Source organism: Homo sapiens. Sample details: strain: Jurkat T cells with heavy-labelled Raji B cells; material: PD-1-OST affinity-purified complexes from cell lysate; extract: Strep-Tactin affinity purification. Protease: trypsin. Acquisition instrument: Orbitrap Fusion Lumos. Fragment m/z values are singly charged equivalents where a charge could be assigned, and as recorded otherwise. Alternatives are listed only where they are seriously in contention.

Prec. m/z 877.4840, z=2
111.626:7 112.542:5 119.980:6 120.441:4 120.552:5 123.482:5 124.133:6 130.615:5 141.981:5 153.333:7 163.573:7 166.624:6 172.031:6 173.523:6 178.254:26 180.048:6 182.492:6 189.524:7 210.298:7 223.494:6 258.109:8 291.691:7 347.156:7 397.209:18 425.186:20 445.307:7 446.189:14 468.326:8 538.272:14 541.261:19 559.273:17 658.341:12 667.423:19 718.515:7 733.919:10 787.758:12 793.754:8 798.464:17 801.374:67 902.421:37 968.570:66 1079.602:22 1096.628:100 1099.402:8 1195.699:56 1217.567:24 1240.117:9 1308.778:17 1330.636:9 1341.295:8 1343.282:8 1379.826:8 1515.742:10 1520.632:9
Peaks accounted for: y4 (468.326), y7 (667.423), y8 (798.464), y10 (968.570), y11 (1096.628), y12 (1195.699), y13 (1308.778), y14 (1379.826), b5 (446.189), b6 (559.273), b7 (658.341), y11-NH3 (1079.602), b6-H2O (541.261), int(GEA) (258.109)
Sequences that fit:
  STGEALVQGLMGAAVTLK[+8.0142] (fairly high)
Formula: C69[13C]6H132N18[15N]2O25S; Calculated monoisotopic mass: 1752.9535 Da; Share of listed intensity explained: 47%; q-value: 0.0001; Organism: Homo sapiens; Neutral mass: 1752.953 Da